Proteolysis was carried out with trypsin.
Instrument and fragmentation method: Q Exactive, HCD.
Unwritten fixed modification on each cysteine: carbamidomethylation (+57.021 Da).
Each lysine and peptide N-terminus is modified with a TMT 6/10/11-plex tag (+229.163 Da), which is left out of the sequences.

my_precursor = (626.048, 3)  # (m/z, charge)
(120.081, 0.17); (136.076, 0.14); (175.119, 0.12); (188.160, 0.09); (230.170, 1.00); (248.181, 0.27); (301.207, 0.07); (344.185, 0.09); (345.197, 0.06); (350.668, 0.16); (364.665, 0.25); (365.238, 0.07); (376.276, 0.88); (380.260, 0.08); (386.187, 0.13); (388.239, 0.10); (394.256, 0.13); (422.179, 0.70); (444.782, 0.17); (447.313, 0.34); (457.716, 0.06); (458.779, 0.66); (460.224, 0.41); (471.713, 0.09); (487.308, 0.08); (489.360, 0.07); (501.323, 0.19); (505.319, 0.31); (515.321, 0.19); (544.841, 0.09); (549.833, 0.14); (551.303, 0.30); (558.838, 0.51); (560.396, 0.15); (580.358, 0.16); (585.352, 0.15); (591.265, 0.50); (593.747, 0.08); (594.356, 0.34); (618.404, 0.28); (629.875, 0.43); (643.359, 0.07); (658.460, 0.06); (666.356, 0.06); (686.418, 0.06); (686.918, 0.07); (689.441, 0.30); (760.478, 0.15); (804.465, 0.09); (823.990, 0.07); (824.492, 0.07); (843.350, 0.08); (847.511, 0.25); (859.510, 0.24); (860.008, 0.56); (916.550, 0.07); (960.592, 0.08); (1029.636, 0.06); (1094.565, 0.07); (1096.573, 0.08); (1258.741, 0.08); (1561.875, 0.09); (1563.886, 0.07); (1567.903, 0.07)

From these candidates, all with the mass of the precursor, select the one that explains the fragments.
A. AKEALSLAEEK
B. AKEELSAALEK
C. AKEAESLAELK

B fits best. The number of matched b and y ions is 6 for A, 19 for B and 10 for C.

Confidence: confident
Peak assignments: intact tag = 230.170 | b1 = 301.207 | y1 = 376.276 | b3 2+ = 394.256 | b4 2+ = 458.779 | y2-H2O = 487.308 | y2 = 505.319 | b5 2+ = 515.321 | b6-H2O 2+ = 549.833 | b6 2+ = 558.838 | b7-H2O 2+ = 585.352 | b7 2+ = 594.356 | y3 = 618.404 | b8 2+ = 629.875 | b2 = 658.460 | b9 2+ = 686.418 | b9 2+ isotope = 686.918 | y4 = 689.441 | y5 = 760.478 | y6 = 847.511 | b4 = 916.550 | y7 = 960.592 | b5 = 1029.636 | b8 = 1258.741